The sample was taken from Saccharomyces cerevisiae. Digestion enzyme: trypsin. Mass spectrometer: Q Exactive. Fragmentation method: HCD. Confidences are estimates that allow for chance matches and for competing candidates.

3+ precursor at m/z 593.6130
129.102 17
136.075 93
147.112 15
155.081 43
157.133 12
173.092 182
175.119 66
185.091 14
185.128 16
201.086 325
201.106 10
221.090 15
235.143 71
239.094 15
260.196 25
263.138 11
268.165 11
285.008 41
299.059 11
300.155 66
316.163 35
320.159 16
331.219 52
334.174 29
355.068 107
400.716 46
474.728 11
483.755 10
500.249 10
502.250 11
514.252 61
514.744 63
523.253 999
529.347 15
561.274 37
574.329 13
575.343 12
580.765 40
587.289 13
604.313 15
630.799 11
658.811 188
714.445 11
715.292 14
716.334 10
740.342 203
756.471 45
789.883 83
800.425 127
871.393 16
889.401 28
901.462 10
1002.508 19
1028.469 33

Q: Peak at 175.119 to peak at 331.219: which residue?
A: The gap amounts to 156.100; the matching residue is arginine (R) at residue mass 156.101.

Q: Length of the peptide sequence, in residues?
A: Residues: 16.

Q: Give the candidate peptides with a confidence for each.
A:
1. AEVYGVDPTNESGERR	99%

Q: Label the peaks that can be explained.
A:
175.119	y1
331.219	y2
604.313	y5
474.728	y8^2+
523.253	y9^2+
580.765	y10^2+
658.811	y12^2+
740.342	y13^2+
789.883	y14^2+
201.086	b2
300.155	b3
587.289	y5-17
514.252	y9-18^2+
514.744	y9-17^2+
1028.469	b10-18
173.092	a2
221.090	internal-YG
235.143	internal-VY-28
263.138	internal-VY
320.159	internal-VYG
136.075	Y immonium